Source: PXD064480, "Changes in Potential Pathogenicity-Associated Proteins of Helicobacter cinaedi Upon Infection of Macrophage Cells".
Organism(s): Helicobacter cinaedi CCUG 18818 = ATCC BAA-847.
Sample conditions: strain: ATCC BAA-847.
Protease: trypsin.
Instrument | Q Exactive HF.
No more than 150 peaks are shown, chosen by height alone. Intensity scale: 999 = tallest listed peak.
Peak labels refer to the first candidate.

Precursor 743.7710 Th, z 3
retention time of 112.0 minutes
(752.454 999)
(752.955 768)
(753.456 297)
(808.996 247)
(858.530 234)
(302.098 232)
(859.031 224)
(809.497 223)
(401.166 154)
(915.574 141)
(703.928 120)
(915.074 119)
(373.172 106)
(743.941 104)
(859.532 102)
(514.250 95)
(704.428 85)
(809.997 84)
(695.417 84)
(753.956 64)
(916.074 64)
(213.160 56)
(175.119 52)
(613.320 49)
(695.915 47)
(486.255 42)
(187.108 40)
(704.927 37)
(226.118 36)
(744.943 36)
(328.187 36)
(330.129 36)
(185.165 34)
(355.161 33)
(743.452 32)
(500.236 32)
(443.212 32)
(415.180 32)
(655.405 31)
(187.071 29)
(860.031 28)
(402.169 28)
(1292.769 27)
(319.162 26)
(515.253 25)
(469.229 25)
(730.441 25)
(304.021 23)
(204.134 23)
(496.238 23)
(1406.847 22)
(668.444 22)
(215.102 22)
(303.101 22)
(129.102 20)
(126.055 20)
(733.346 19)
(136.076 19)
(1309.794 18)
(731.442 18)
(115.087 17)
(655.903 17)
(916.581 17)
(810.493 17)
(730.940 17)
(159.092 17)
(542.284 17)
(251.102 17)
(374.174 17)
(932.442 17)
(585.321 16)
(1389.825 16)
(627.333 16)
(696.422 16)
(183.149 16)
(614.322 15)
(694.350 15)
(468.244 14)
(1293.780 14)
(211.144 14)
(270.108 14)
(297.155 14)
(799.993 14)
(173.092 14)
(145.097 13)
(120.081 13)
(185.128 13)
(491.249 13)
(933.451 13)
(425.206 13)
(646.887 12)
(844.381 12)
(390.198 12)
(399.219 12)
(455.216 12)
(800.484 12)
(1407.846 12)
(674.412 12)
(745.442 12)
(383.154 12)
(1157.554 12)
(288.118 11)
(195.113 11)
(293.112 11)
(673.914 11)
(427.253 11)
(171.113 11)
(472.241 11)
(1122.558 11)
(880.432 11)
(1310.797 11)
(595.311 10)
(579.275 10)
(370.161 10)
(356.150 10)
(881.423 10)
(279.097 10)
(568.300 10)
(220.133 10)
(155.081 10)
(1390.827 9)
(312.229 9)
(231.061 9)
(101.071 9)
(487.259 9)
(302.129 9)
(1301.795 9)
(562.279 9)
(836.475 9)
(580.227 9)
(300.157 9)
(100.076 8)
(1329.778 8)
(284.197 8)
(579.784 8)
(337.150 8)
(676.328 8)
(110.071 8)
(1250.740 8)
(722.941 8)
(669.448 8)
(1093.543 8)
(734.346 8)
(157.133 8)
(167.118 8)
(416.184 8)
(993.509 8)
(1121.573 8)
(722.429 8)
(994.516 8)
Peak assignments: 175.119 = y(1)+ +R | 668.444 = y(6)+ | 1309.794 = y(12)+ | 655.405 = y(12)++ | 1406.847 = y(13)+ +P | 703.928 = y(13)++ | 752.454 = y(14)++ +P | 808.996 = y(15)++ +L | 858.530 = y(16)++ +V | 915.074 = y(17)++ +I | 187.071 = b(2)+ +AD | 302.098 = b(3)+ +D | 401.166 = b(4)+ +V | 514.250 = b(5)+ +I | 613.320 = b(6)+ +V | 1292.769 = y(12)-NH3+ | 646.887 = y(12)-NH3++ | 1389.825 = y(13)-NH3+ | 695.417 = y(13)-NH3++ | 799.993 = y(15)-H2O++ | 800.484 = y(15)-NH3++ | 383.154 = b(4)-H2O+ | 496.238 = b(5)-H2O+ | 595.311 = b(6)-H2O+ | 373.172 = a(4)+ | 486.255 = a(5)+ | 585.321 = a(6)+ | 167.118 = int. PP-CO | 171.113 = int. IG | 183.149 = int. LP-CO | 185.165 = int. VI-CO | 187.108 = int. VS | 195.113 = int. PP | 211.144 = int. LP | 213.160 = int. VI | 215.102 = int. DV | 231.061 = int. DD | 284.197 = int. IIG | 300.157 = int. PTT | 312.229 = int. VIV | 328.187 = int. DVI | 330.129 = int. DDV | 427.253 = int. DVIV | 443.212 = int. DDVI | 303.101 = b(3)+ 13C | 374.174 = a(4)+ 13C | 402.169 = b(4)+ 13C | 487.259 = a(5)+ 13C | 515.253 = b(5)+ 13C | 614.322 = b(6)+ 13C | 655.903 = y(12)++ 13C | 669.448 = y(6)+ 13C | 695.915 = y(13)-NH3++ 13C | 696.422 = y(13)-NH3++ 13C2 | 704.428 = y(13)++ 13C | 704.927 = y(13)++ 13C2 | 752.955 = y(14)++ 13C | 753.456 = y(14)++ 13C2 | 753.956 = y(14)++ 13C3 | 809.497 = y(15)++ 13C | 809.997 = y(15)++ 13C2 | 810.493 = y(15)++ 13C3 | 859.031 = y(16)++ 13C | 859.532 = y(16)++ 13C2 | 860.031 = y(16)++ 13C3 | 915.574 = y(17)++ 13C | 916.074 = y(17)++ 13C2 | 916.581 = y(17)++ 13C3 | 1293.780 = y(12)-NH3+ 13C | 1310.797 = y(12)+ 13C | 1390.827 = y(13)-NH3+ 13C | 1407.846 = y(13)+ 13C
Proposed peptide: ADDVIVLPPPTTVSRPIIGIR (prob. 99%)
Precursor mass error: +0.9 ppm
Share of listed intensity explained: 82%
Bond coverage: 10 of 20
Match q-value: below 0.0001
Neutral mass: 2228.291 Da
Residues the ladder does not order: A1-D2, P10-R15, P16-I20